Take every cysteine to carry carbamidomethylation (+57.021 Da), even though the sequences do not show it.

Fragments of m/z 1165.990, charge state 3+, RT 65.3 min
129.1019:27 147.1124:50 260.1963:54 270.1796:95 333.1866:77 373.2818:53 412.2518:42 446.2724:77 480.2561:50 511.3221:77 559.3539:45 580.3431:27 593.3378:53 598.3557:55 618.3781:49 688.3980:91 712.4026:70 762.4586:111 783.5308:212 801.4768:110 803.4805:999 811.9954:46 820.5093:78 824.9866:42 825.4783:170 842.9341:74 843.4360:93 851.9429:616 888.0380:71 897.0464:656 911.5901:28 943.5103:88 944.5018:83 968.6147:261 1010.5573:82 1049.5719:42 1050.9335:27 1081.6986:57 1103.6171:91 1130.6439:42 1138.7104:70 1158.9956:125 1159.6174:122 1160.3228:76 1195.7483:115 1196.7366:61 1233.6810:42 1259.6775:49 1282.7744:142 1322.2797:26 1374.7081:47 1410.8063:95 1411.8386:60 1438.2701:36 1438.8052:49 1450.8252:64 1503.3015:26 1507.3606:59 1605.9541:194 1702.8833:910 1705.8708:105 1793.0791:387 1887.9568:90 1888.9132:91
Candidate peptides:
1. AALRRSFSTSAQNNAKVAVLGASGGIGQPLSLLLK: strong, 90%
Molecular formula: C153H263N47O46 | Share of listed intensity explained: 48% | Protein: Malate dehydrogenase, mitochondrial (MDH2, P40926) | Protein positions: 11-45 | Organism: Homo sapiens | Residues the ladder does not order: A1-K16, V17-A18, G21-A22, P29-L32
Annotation: 129.1019 (y1-H2O+) | 147.1124 (y1+) | 260.1963 (y2+) | 270.1796 (internal VAV) | 373.2818 (y3+) | 762.4586 (y16++) | 783.5308 (y7+) | 803.4805 (y17-NH3++) | 811.9954 (y17++) | 843.4360 (b16-H2O++) | 888.0380 (y19-H2O++) | 897.0464 (y19++) | 911.5901 (y8+) | 968.6147 (y9+) | 1081.6986 (y10+) | 1138.7104 (y11+) | 1160.3228 (parent-NH3+++) | 1195.7483 (y12+) | 1282.7744 (y13+) | 1410.8063 (y15+) | 1605.9541 (y17-NH3+) | 1793.0791 (y19+)

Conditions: Taxonomy: Homo sapiens. These are HCD spectra.